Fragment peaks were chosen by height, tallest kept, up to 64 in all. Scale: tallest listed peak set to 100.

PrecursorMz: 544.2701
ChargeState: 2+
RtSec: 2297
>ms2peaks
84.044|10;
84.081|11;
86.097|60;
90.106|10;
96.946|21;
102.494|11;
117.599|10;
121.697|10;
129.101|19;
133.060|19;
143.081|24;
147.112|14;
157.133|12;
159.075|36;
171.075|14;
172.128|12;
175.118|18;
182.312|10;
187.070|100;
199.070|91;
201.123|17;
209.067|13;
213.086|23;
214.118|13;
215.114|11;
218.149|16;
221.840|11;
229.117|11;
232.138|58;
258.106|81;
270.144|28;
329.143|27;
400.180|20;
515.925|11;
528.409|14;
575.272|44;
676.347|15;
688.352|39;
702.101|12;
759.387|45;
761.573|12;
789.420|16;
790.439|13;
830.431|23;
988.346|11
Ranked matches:
- DAAAALVEDGR (prob. 0.99)
Modifications: none | Formula: C44H74N14O18 | Intensity explained: 58% | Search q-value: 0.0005 | From protein: Carbamoyltransferase (NITMOv2_3683, A0A0K2GGI8) | Order not fixed by the main ion series: D1-A2, V7-D9
Annotation: 187.070 = b2, 258.106 = b3, 86.097 = imm L/I, 232.138 = y2, 759.387 = y7, 575.272 = y5, 688.352 = y6, 159.075 = a2, 329.143 = b4, 143.081 = int. AA, 830.431 = y8, 400.180 = b5, 175.118 = y1, 201.123 = int. VE-CO, 214.118 = int. AAA, 215.114 = y2-NH3, 229.117 = int. VE, 84.044 = imm E-H2O

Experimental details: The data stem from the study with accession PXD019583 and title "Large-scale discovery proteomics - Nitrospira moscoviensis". The sample analysed here came from Nitrospira moscoviensis. Sample details: run type: fraction series; strain: M-1; genome: NZ_CP011801.1; material: cells; medium: NOB mineral salts medium with nitrite; setting: membrane bioreactor, steady state; extract: soluble protein fraction, high pH reversed-phase fractionated; fraction: high pH fraction 1. Protein cleavage by trypsin. Measured on Q Exactive.